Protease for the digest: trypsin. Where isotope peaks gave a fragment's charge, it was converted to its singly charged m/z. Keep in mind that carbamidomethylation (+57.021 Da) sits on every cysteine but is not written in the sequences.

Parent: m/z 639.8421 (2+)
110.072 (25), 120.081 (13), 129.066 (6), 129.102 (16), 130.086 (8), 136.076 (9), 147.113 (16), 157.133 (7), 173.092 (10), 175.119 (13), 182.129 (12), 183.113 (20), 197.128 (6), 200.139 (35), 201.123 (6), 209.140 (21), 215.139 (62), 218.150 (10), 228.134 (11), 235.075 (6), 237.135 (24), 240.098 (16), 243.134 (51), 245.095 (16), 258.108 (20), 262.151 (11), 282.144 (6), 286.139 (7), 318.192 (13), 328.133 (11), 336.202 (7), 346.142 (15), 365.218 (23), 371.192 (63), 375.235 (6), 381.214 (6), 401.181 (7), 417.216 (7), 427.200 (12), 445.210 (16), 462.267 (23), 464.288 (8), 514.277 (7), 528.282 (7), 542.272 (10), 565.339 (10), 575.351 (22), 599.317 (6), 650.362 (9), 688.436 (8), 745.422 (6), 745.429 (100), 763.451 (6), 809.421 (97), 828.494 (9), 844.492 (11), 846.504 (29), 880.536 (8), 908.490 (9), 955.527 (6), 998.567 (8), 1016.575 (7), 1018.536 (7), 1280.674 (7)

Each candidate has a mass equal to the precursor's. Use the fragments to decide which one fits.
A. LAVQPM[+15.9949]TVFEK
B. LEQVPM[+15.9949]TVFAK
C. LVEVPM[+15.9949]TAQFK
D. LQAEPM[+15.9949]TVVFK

Answer: B
Matches among the b and y ions: 1 for A, 9 for B, 1 for C and 1 for D.

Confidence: secure
Annotation:
147.11  y1
218.15  y2
365.22  y3
464.29  y4
565.34  y5
809.42  y7
908.49  y8
243.13  b2
371.19  b3
129.10  y1-H2O
130.09  y1-NH3
200.14  y2-H2O
201.12  y2-NH3
745.42  y7-CH4SO
844.49  y8-CH4SO
1018.54  y9-H2O
215.14  a2
328.13  int. PM[+15.9949]T-H2O
346.14  int. PM[+15.9949]T
445.21  int. VPM[+15.9949]T
120.08  Imm-F